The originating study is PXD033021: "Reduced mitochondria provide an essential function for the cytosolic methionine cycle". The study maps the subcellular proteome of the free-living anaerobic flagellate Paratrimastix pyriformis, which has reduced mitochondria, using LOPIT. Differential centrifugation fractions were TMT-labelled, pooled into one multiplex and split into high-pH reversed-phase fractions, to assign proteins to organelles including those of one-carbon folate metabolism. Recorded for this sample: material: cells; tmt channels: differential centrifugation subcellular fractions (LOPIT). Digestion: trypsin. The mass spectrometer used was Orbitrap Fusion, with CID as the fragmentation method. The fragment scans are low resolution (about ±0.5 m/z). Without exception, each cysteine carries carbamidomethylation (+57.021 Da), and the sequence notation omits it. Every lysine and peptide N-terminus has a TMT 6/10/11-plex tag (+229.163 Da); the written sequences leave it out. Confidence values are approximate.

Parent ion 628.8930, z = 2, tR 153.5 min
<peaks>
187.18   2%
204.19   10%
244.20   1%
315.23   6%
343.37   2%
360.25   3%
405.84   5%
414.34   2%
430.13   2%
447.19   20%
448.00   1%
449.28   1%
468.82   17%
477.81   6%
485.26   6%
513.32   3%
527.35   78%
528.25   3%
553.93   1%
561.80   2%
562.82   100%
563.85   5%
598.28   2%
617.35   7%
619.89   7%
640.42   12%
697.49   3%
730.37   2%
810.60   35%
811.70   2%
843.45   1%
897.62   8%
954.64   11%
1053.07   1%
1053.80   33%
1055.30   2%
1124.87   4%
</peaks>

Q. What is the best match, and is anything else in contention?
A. LALLGISGVAN - 0.99

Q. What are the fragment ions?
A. y2 204.19 | y4 360.25 | y5 447.19 | y7 617.35 | y8 730.37 | b2 414.34 | b3 527.35 | b4 640.42 | b5 697.49 | b6 810.60 | b7 897.62 | b8 954.64 | b9 1053.80 | b10 1124.87 | a1 315.23 | precursor-H2O++ 619.89 | y5 isotope 448.00 | b3 isotope 528.25 | b6 isotope 811.70

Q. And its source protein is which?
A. Trehalase (PAPYR_6111, A0ABQ8UFV5), residues 922 to 932.

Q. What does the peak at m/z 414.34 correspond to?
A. m/z 414.34 is b2: the first 2 residues (LA), charge 1+.

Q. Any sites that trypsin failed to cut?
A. No, none.